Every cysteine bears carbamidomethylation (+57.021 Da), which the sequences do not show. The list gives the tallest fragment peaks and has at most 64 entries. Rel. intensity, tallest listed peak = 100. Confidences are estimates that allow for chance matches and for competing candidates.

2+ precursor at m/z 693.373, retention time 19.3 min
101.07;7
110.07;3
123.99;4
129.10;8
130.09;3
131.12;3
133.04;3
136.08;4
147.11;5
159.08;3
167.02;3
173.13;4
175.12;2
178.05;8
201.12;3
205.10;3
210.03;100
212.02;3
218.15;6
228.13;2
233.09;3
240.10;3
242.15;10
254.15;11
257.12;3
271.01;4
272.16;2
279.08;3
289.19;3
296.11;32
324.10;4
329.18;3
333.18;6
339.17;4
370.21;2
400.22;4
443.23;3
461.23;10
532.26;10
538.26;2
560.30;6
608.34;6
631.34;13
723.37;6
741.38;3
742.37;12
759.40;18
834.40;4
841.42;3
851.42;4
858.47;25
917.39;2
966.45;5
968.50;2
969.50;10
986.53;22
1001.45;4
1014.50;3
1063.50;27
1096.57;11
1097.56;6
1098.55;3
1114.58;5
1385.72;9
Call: ASLQQVQAVQDAK
Estimated probability: 0.99
Monoisotopic mass: 1384.7310 Da
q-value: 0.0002
Protein match: Uncharacterized protein (ACA1_060980, L8GWI4)
Measured neutral mass: 1384.731 Da
Stretches of unproven order: A1-S2
Ions assigned: 147.11 y1 | 218.15 y2 | 333.18 y3 | 461.23 y4 | 560.30 y5 | 631.34 y6 | 759.40 y7 | 858.47 y8 | 986.53 y9 | 1114.58 y10 | 159.08 b2 | 400.22 b4 | 129.10 y1-18 | 130.09 y1-17 | 201.12 y2-17 | 443.23 y4-18 | 741.38 y7-18 | 742.37 y7-17 | 969.50 y9-17 | 1096.57 y10-18 | 1097.56 y10-17 | 254.15 b3-18 | 329.18 int SLQ | 370.21 int LQQ | 101.07 Imm-Q

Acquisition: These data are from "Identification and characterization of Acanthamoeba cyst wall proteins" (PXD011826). Derived from Acanthamoeba castellanii str. Neff. The sample: strain: Neff; material: purified mature cyst walls. Digestion: trypsin.